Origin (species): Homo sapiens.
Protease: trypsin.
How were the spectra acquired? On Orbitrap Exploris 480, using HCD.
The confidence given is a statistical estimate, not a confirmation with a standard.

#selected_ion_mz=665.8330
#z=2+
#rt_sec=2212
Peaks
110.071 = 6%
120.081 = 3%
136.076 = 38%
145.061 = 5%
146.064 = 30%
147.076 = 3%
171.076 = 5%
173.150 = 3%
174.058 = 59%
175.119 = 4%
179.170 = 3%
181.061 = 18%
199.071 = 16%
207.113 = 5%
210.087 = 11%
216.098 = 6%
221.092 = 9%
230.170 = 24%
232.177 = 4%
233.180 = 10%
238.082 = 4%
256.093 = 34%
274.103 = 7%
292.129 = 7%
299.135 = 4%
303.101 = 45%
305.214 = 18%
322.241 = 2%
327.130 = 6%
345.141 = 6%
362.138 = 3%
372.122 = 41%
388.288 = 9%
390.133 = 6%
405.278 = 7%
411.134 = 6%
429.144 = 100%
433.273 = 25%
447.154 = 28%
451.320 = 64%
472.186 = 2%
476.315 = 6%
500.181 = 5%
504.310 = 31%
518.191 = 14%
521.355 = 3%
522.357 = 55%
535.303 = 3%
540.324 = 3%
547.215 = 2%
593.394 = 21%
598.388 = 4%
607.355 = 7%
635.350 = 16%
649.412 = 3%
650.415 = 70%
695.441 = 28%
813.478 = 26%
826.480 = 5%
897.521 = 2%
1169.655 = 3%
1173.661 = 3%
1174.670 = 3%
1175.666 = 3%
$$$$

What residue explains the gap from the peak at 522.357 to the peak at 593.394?
The distance between the peaks is 71.037, which fits the residue mass of alanine (A), 71.037.

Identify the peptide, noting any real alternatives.
[Acetyl]-MESGAYGAAK[TMTpro], almost certain, 99%

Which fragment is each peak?
451.320: y1+
522.357: y2+
593.394: y3+
650.415: y4+
813.478: y5+
174.058: b1+
303.101: b2+
390.133: b3+
447.154: b4+
518.191: b5+
372.122: b3-H2O+
429.144: b4-H2O+
500.181: b5-H2O+
146.064: a1+
362.138: a3+
145.061: int SG
216.098: int SGA
221.092: int YG
256.093: int ESG-H2O
274.103: int ESG
292.129: int GAY
345.141: int ESGA
136.076: Imm-Y
305.214: whole tag

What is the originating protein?
Synaptogyrin-2 (SYNGR2, O43760), residues 1 to 10.

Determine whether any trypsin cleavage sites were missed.
No.

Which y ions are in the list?
y1, y2, y3, y4 and y5.